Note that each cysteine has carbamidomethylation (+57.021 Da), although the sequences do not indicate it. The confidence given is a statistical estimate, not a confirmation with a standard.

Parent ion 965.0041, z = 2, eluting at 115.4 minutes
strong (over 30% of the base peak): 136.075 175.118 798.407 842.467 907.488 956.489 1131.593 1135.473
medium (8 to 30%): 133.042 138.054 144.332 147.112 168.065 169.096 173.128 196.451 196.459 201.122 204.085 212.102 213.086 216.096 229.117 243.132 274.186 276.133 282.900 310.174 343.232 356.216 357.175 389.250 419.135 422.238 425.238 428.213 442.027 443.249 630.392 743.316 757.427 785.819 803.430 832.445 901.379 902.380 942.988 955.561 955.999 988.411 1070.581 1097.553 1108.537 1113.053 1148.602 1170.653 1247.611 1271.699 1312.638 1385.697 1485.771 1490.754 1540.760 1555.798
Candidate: DLQAVRDGLESQVETLR
Probability correct: 99%
Formula: C80H137N25O30 | Calculated monoisotopic mass: 1927.9963 Da | Precursor error: -1.4 ppm | Backbone bonds with an ion: 9 of 16 | Protein match: Desmoplakin b (LOC115591463, A0A671W820) | Position in protein: 1251-1267 | Taxon: Sparus aurata | Order not fixed by the main ion series: V5-D7, G8-E10, S11-Q12, V13-E14, T15-L16
What each peak is:
m/z 175.118: y1
m/z 389.250: y3
m/z 832.445: y7
m/z 1131.593: y10
m/z 907.488: y16^2+
m/z 229.117: b2
m/z 357.175: b3
m/z 428.213: b4
m/z 798.407: b7
m/z 1097.553: b10
m/z 1312.638: b12
m/z 1540.760: b14
m/z 1385.697: y12-NH3
m/z 1555.798: y14-NH3
m/z 201.122: a2
m/z 955.999: precursor-H2O^2+
m/z 956.489: precursor-NH3^2+
m/z 443.249: int VETL

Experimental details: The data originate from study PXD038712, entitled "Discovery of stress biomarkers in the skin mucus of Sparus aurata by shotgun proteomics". The sample comes from Sparus aurata. Gilthead seabream were exposed to mild and more intense levels of different stressors (overcrowding, repeated net-handling, hypoxia) in triplicate tanks, with four fish per tank sampled. Skin mucus proteomes were profiled by shotgun proteomics to find minimally invasive stress biomarkers and stress-related pathway changes. Experimental condition: material: skin mucus; treatment: hypoxia. Enzyme: trypsin. For these measurements the instrument was Q Exactive.